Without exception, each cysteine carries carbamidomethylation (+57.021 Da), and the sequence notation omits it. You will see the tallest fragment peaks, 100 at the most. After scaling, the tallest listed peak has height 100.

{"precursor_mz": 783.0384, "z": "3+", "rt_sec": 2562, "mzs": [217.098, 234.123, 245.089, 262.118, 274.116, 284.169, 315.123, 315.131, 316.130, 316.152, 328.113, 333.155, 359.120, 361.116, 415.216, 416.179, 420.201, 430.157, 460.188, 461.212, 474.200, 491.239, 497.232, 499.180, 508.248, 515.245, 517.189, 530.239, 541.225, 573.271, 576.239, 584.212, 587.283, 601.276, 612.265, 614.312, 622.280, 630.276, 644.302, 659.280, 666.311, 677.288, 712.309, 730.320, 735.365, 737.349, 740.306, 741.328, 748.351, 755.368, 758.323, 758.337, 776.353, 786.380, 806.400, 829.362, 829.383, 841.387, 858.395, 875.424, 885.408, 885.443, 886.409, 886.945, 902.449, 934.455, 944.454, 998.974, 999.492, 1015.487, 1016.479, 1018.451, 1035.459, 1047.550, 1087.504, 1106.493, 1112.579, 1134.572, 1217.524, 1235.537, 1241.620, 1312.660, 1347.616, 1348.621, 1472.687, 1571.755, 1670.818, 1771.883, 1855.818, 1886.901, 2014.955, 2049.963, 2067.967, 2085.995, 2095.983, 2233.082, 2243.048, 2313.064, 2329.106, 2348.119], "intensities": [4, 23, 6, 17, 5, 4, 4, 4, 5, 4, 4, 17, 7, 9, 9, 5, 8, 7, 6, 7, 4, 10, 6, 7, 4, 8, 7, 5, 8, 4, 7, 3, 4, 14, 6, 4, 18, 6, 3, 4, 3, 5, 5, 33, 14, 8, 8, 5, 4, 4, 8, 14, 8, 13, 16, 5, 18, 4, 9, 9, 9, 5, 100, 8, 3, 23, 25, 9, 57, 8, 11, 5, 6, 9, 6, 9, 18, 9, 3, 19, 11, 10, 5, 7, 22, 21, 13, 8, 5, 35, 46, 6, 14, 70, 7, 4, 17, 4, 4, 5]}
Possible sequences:
1. NFAQDTVVCAEILGVEADMHK | 0.99
Modifications: only the fixed ones; Molecular formula: C100H159N27O34S2; Monoisotopic mass: 2346.0984 Da; Precursor mass error: -2.1 ppm; Intensity explained: 64%; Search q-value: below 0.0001; Observed mass: 2346.093 Da
Fragment matches:
| m/z | ion |
|---|---|
| 234.123 | a2 |
| 245.089 | b2-NH3 |
| 262.118 | b2 |
| 284.169 | y2 |
| 315.131 | internal AQD |
| 316.130 | b3-NH3 |
| 316.152 | internal DTV |
| 333.155 | b3 |
| 361.116 | internal CAE |
| 415.216 | y3 |
| 416.179 | internal AQDT |
| 460.188 | internal VCAE |
| 461.212 | b4 |
| 474.200 | internal CAEI |
| 530.239 | y4 |
| 576.239 | b5 |
| 601.276 | y5 |
| 659.280 | b6-H2O |
| 677.288 | b6 |
| 712.309 | y6-H2O |
| 730.320 | y6 |
| 776.353 | b7 |
| 786.380 | y14^2+ |
| 829.383 | y7 |
| 858.395 | b8-NH3 |
| 875.424 | b8 |
| 886.409 | y8 |
| 998.974 | y18-H2O^2+ |
| 999.492 | y9 |
| 1035.459 | b9 |
| 1106.493 | b10 |
| 1112.579 | y10 |
| 1217.524 | b11-H2O |
| 1235.537 | b11 |
| 1241.620 | y11 |
| 1312.660 | y12 |
| 1348.621 | b12 |
| 1472.687 | y13 |
| 1571.755 | y14 |
| 1670.818 | y15 |
| 1771.883 | y16 |
| 1886.901 | y17 |
| 2014.955 | y18 |
| 2067.967 | y19-H2O |
| 2085.995 | y19 |
| 2233.082 | y20 |

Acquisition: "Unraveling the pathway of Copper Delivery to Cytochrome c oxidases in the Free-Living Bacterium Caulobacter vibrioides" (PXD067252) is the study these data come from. The specimen is from Caulobacter vibrioides NA1000. Recorded for this sample: strain: NA1000; material: whole cells. Digestion: trypsin. For these measurements the instrument was timsTOF Pro.